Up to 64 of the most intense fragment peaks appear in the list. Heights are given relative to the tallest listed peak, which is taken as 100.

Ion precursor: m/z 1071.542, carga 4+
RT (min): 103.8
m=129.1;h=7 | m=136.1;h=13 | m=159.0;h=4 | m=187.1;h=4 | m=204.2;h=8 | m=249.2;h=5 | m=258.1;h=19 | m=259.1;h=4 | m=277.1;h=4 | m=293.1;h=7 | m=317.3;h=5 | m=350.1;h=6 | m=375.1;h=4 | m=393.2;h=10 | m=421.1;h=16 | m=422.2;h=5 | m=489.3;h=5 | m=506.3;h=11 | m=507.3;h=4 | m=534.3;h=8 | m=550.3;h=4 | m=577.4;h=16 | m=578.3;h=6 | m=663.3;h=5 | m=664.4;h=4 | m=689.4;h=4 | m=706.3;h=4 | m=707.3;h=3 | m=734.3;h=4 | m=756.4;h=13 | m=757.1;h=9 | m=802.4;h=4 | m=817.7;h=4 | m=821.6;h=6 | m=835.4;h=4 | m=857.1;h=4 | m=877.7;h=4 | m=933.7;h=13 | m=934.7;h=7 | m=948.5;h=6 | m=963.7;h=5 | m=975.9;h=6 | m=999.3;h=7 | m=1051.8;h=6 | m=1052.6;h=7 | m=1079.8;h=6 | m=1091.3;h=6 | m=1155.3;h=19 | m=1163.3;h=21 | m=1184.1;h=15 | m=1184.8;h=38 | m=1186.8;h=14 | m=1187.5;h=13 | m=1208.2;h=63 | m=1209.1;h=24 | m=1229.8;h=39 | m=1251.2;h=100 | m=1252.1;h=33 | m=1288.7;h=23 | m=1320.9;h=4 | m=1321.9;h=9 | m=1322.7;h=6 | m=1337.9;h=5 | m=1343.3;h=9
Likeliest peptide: AGEYIEASYM[+15.9949]NLQRPYTVAIAGYALALM[+15.9949]NKLEEPYLGK
Conf.: secure
Monoisotopic mass: 4282.1330 Da
Intensity explained: 38%
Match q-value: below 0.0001
Measured neutral mass: 4282.139 Da
Order not shown by the fragments: A1-G2, Y9-V18, A19-A21, Y23-K30, P34-Y35, G37-K38
Annotated peaks:
- y2, 204.2
- y3, 317.3
- y5, 577.4
- y7, 835.4
- y8, 948.5
- y17^2, 963.7
- y20^2, 1091.3
- y30^3, 1155.3
- y31^3, 1184.1
- y34^3, 1288.7
- b2, 129.1
- b3, 258.1
- b4, 421.1
- b5, 534.3
- b6, 663.3
- b7, 734.3
- b22^2, 1208.2
- y2-NH3, 187.1
- y6-NH3, 689.4
- a4, 393.2
- a5, 506.3
- imm. Y, 136.1
- b4+i, 422.2
- y5+i, 578.3

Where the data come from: The material is from Mus musculus. Sample conditions: strain: TX1072 female embryonic stem cell line or derived clone; material: embryonic stem cell nuclear extract; extract: anti-FLAG immunoprecipitation, on-bead digest. Cleaved with trypsin. MS2 spectra: HCD, acquired on Orbitrap Fusion. Fragment m/z values are accurate only to about 0.5.